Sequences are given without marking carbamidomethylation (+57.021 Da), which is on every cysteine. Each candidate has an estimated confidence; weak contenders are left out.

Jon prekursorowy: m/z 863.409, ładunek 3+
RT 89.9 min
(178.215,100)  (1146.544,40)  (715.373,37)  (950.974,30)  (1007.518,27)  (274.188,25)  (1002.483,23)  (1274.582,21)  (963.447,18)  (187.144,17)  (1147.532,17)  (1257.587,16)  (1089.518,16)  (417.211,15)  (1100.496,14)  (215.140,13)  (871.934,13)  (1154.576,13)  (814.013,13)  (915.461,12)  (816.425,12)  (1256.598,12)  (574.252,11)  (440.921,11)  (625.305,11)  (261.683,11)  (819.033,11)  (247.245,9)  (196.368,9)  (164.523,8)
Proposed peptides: {"TLFGK[+114.0429]MMDYLQGSGETPQTDVR": "90%"}
PTMs: a diglycine remnant of ubiquitin on K5
Chemical formula: C110H174N30O38S2
Intensity explained: 42%
Cleavages seen: 9 of 21
Precursor neutral mass: 2587.205 Da
Fragment matches: y2+ (274.19), y6+ (715.37), y7+ (816.43), y9+ (1002.48), y10+ (1089.52), y11+ (1146.54), y12+ (1274.58), b2+ (215.14), b19++ (1100.50), y12-H2O+ (1256.60), y12-NH3+ (1257.59), a2+ (187.14)

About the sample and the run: This one is from Homo sapiens. The sample: strain: HEK293T; material: cells; genotype: mysterin RING finger and ATPase mutant (H4014N/K2426A/K2775A) overexpression; extract: K-ε-GG ubiquitin remnant peptide enrichment. The protease used was trypsin. Data were collected with HCD fragmentation on Orbitrap Fusion Lumos.